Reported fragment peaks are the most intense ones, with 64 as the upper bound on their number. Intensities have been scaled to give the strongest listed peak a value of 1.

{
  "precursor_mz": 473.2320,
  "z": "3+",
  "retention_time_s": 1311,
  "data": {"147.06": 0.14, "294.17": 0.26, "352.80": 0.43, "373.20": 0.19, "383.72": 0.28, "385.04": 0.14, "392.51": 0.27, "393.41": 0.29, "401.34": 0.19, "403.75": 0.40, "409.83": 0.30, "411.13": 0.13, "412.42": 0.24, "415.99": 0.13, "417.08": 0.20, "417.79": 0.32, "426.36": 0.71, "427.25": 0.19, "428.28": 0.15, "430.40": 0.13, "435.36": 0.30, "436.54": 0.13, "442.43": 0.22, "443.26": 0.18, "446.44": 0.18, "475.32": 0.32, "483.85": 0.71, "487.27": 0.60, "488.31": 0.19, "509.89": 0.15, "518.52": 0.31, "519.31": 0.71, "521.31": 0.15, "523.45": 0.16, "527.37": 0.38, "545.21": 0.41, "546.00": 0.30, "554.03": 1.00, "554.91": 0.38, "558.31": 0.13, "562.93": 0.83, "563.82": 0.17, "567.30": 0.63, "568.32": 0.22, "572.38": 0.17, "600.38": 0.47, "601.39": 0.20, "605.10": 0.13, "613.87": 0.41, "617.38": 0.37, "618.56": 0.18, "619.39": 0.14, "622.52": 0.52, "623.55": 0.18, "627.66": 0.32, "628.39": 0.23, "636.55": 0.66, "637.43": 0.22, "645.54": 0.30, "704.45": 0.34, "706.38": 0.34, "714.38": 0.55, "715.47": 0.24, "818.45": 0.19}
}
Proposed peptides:
  RSENINHN[+0.9840]SAFK, 0.98
Modified residues: deamidation on N8 | Chemical formula: C59H92N20O21 | Monoisotopic mass: 1416.6746 Da | Backbone bonds with an ion: 9 of 11 | From protein: Complement component C6 (C6, P13671) | Residues the ladder does not order: R1-E3
Peak assignments: 147.06 (y1) | 294.17 (y2) | 352.80 (y6^2) | 373.20 (b3) | 409.83 (y7^2) | 426.36 (b7^2) | 483.85 (b8^2) | 487.27 (b4) | 488.31 (b4+i) | 523.45 (y9^2) | 527.37 (b9^2) | 562.93 (b10^2) | 567.30 (y5) | 568.32 (y5+i) | 572.38 (a5) | 600.38 (b5) | 601.39 (b5+i) | 636.55 (b11^2) | 704.45 (y6) | 714.38 (b6) | 715.47 (b6+i) | 818.45 (y7)

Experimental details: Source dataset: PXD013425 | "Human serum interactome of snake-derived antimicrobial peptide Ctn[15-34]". Material from Homo sapiens was analysed. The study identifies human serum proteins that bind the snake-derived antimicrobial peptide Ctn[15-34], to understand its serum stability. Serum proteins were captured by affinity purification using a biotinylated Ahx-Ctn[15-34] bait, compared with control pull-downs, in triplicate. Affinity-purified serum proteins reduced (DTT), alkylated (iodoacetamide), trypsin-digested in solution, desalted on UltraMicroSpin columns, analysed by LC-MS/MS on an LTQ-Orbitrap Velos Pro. Sample conditions: material: serum; extract: affinity purification. Cleavage enzyme: trypsin. Tandem mass spectra were obtained on LTQ Orbitrap Velos by means of CID fragmentation. The fragment scans are low resolution (about ±0.5 m/z).